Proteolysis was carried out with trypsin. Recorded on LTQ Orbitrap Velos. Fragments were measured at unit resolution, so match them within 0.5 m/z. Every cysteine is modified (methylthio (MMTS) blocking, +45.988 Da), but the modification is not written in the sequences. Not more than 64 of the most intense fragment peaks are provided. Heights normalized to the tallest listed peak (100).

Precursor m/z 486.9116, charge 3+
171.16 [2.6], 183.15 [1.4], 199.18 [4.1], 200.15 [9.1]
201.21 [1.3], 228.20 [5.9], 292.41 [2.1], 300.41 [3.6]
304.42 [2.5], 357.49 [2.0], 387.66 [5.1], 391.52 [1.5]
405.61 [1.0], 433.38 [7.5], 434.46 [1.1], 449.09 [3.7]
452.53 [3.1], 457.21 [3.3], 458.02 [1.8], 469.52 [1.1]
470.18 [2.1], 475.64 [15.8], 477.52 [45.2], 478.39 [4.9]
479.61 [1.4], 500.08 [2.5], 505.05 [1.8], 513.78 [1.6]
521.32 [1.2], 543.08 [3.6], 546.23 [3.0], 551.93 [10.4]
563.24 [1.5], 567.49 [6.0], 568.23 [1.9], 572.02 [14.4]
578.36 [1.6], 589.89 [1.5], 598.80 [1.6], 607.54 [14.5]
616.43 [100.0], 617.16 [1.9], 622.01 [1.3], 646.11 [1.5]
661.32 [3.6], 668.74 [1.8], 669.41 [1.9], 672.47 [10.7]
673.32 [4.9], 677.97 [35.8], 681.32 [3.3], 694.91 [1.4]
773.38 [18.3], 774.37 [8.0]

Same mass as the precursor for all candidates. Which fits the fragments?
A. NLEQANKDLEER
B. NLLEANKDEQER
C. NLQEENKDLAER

Best fit: A
Matching the b and y ions to the spectrum gives 13 for A, 7 for B and 7 for C.

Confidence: 99%
Fragment ions:
616.43	y10^2+
607.54	y10-H2O^2+
551.93	y9^2+
200.15	a2
433.38	y3
228.20	b2
661.32	y5
452.53	y7^2+
546.23	y4
434.46	y3 13C